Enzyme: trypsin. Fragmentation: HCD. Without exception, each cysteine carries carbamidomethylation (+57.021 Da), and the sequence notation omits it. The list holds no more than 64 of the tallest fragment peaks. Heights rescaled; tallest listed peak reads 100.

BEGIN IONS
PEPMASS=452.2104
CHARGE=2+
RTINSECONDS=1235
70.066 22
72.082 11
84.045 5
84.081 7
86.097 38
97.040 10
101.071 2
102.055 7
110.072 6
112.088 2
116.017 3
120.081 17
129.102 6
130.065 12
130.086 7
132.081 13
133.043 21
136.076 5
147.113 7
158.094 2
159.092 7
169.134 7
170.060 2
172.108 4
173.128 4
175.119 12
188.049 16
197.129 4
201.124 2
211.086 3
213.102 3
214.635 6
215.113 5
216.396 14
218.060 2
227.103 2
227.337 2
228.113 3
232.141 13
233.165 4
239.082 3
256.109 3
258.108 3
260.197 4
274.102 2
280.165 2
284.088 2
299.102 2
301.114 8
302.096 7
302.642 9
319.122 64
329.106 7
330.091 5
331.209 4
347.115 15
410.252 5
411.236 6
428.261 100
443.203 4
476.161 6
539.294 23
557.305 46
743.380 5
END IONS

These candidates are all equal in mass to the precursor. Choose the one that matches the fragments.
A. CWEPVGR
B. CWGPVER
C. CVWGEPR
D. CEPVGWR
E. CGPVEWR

A; CWEPVGR. b and y ions with a match: 9 for A, 4 for B, 2 for C, 2 for D and 3 for E.

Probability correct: 99%
Marked peaks: 70.066 -> imm P | 72.082 -> imm V | 84.045 -> imm E-H2O | 102.055 -> imm E | 112.088 -> imm R-NH3 | 133.043 -> a1 | 158.094 -> y1-NH3 | 159.092 -> imm W | 169.134 -> int(PV-CO) | 175.119 -> y1 | 197.129 -> int(PV) | 214.635 -> y4(2+) | 215.113 -> y2-NH3 | 227.103 -> int(EP) | 232.141 -> y2 | 319.122 -> a2 | 329.106 -> b2-H2O | 331.209 -> y3 | 347.115 -> b2 | 410.252 -> y4-H2O | 411.236 -> y4-NH3 | 428.261 -> y4 | 443.203 -> prec-H2O(2+) | 476.161 -> b3 | 539.294 -> y5-H2O | 557.305 -> y5 | 743.380 -> y6